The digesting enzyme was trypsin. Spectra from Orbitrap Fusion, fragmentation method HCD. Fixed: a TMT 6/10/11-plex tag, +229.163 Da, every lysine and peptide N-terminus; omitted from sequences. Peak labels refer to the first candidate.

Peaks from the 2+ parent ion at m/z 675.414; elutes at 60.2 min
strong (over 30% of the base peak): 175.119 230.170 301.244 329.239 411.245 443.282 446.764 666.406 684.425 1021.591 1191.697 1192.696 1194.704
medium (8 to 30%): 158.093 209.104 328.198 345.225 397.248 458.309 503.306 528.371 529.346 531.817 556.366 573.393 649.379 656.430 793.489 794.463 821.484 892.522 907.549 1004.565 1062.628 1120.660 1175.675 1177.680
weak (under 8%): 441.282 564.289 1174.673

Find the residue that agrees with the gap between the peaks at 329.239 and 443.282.
The observed gap, 114.043, agrees with the residue mass of asparagine (N), 114.043.

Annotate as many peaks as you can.
175.119 y1 +R, 345.225 y3 +GL, 458.309 y4 +L, 529.346 y5 +A, 666.406 y6 +H, 794.463 y7 +Q, 907.549 y8 +L, 1021.591 y9 +N, 329.239 b1 +V, 443.282 b2 +N, 556.366 b3 +L, 684.425 b4 +Q, 821.484 b5 +H, 411.245 b5++, 892.522 b6 +A, 446.764 b6++, 503.306 b7++ +L, 1062.628 b8 +G, 531.817 b8++, 158.093 y1-NH3, 328.198 y3-NH3, 441.282 y4-NH3, 649.379 y6-NH3, 1004.565 y9-NH3, 301.244 a1, 528.371 a3, 656.430 a4, 793.489 a5, 209.104 int(HA), 230.170 whole tag

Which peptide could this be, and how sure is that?
VNLQHALGLR
Match probability: 0.99
Competing matches: -

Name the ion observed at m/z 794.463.
The peak at m/z 794.463 is the ion y7, which here means the last 7 residues (QHALGLR), charge 1+.

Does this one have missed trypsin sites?
Missed cleavages: none.

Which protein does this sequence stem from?
Failed axon connections (fax, Q95RI5), residues 226 to 235 (shared; other genes: 1).